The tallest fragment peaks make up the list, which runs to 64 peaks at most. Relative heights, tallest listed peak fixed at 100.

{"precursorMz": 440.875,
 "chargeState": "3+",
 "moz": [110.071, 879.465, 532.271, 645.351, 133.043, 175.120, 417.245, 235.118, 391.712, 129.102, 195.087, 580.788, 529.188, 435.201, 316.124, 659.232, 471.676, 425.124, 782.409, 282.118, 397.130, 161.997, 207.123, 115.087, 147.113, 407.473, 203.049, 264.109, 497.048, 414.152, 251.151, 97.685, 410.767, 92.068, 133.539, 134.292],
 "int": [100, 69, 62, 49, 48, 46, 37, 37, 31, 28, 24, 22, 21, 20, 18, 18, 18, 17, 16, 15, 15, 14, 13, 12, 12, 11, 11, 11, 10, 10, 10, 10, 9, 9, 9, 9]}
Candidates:
#1 C(cam)SGHPHLDLER (prob. 99%)
Modifications: carbamidomethylation on C1 | Chemical formula: C54H85N19O18S | Monoisotopic mass: 1319.6041 Da | Precursor neutral mass: 1319.603 Da | Residues the ladder does not order: S2-H4, L9-E10
Peak annotations:
m/z 110.071: immonium H
m/z 133.043: a1
m/z 175.120: y1
m/z 195.087: internal-GH
m/z 207.123: internal-HP-CO
m/z 235.118: internal-HP
m/z 251.151: internal-HL
m/z 264.109: internal-SGH-H2O
m/z 282.118: internal-SGH
m/z 391.712: y6 2+
m/z 417.245: y3
m/z 435.201: precursor-NH3 3+
m/z 532.271: y4
m/z 580.788: y10 2+
m/z 645.351: y5
m/z 782.409: y6
m/z 879.465: y7

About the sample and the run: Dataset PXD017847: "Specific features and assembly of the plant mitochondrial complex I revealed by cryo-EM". Derived from Brassica oleracea var. botrytis. Instrument = Q Exactive.